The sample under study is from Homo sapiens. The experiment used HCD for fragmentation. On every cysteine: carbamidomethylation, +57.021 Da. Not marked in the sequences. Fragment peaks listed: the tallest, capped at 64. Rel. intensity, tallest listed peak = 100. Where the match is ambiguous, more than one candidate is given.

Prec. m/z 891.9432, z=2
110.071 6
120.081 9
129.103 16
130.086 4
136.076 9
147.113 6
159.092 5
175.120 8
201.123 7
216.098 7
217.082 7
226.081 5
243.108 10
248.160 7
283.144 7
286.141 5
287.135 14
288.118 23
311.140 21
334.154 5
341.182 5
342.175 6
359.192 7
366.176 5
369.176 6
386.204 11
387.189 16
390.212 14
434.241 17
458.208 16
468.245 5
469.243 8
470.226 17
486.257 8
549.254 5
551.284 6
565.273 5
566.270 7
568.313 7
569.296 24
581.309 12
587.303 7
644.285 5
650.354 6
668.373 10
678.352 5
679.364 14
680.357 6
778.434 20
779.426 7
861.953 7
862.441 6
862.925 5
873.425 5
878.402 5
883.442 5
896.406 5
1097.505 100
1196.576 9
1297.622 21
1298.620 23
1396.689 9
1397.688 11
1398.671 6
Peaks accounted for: 1097.505 -> y9, 569.296 -> b6-H2O, 288.118 -> b3, 1298.620 -> y11 isotope, 311.140 -> YF internal, 1297.622 -> y11, 387.189 -> b4, 390.212 -> y3, 1397.688 -> y12 isotope, 136.076 -> immonium Y, 1396.689 -> y12, 1196.576 -> y10, 120.081 -> immonium F, 486.257 -> b5, 175.120 -> y1, 217.082 -> b2, 201.123 -> VT internal, 283.144 -> YF-CO internal, 359.192 -> a4, 216.098 -> SQ internal, 587.303 -> b6, 369.176 -> b4-H2O, 468.245 -> b5-H2O, 549.254 -> y9++, 286.141 -> N[+0.9840]AV internal
Peptide call: TN[+0.9840]AVVTVPAYFNDSQR - 0.99
Mods: deamidation on N2; Elemental formula: C78H119N21O27; Theoretical neutral mass: 1781.8584 Da; Precursor error: +7.5 ppm; Intensity explained: 54%; Protein match: Heat shock cognate 71 kDa protein (HSPA8, P11142); Protein positions: 140-155; Neutral mass: 1781.872 Da; Order not fixed by the main ion series: T1-N2, P8-D13, S14-Q15